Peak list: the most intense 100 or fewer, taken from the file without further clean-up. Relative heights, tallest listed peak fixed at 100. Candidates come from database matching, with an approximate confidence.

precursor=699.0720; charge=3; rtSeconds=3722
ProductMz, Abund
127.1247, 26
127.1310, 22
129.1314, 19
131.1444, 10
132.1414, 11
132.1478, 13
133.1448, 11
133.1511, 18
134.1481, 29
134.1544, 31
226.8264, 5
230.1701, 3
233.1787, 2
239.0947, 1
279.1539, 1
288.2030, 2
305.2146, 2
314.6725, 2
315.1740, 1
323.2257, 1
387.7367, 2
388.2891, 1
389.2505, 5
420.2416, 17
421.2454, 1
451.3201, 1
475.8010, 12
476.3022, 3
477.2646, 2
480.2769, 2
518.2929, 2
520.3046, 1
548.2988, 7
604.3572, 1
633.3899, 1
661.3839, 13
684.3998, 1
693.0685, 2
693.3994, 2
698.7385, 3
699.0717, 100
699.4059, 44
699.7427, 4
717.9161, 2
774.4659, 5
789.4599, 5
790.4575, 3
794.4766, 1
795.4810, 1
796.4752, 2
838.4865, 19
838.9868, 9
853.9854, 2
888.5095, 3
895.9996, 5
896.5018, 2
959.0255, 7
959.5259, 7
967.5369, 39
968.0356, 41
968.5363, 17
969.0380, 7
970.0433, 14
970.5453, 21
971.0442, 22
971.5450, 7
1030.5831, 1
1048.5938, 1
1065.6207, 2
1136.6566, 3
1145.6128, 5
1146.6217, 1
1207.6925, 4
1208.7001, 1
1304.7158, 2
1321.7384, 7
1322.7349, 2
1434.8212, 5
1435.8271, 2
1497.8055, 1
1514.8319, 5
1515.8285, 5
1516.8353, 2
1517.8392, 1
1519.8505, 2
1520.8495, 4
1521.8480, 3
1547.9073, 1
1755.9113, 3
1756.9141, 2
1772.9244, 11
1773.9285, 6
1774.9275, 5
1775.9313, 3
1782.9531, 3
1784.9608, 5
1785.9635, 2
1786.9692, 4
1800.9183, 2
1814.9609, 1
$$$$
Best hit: [TMTpro]-N[Deamidated]GALLNAADK[TMTpro]ETLR, probability 99%
Modifications: a TMTpro tag on the N-terminus, deamidation on N1 and a TMTpro tag on K10 | Chemical formula: C78[13C]14H157N21[15N]4O29 | Calculated mass: 2094.1930 Da | Mass error: +0.6 ppm | Matched intensity: 63% | Bonds covered: 12 of 13 | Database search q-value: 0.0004 | Organism: Bdellovibrio bacteriovorus
Annotated peaks: 699.0717 = parent^3; 699.4059 = parent^3 M+1; 134.1544 = reporter; 134.1481 = reporter; 127.1247 = reporter; 127.1310 = reporter; 129.1314 = reporter; 838.4865 = y13^2; 133.1511 = reporter; 420.2416 = b1; 661.3839 = b4; 132.1478 = reporter; 475.8010 = y5^2; 133.1448 = reporter; 132.1414 = reporter; 131.1444 = reporter; 838.9868 = y13^2 M+1; 548.2988 = b3; 1321.7384 = y9; 774.4659 = b5; 1434.8212 = y10; 1145.6128 = b9; 789.4599 = b10^2; 389.2505 = y3; 895.9996 = b12-17^2; 699.7427 = parent^3 M+2; 1207.6925 = y8; 1136.6566 = y7; 476.3022 = y5^2 M+1; 888.5095 = b6; 693.3994 = parent-18^3 M+1; 305.2146 = tag ion; 896.5018 = b12-17^2 M+1; 1065.6207 = y6; 717.9161 = y10^2; 693.0685 = parent-18^3; 853.9854 = b11^2; 518.2929 = y4; 1322.7349 = y9 M+1; 1304.7158 = y9-17; 1435.8271 = y10 M+1; 477.2646 = b2; 288.2030 = y2; 1048.5938 = y6-17; 421.2454 = b1 M+1; 604.3572 = y8^2; 633.3899 = a4; 520.3046 = a3; 1208.7001 = y8 M+1; 1146.6217 = b9 M+1; 1547.9073 = y11; 1030.5831 = b8

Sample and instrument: Protein digestion was performed with trypsin. Spectra from Orbitrap Fusion Lumos.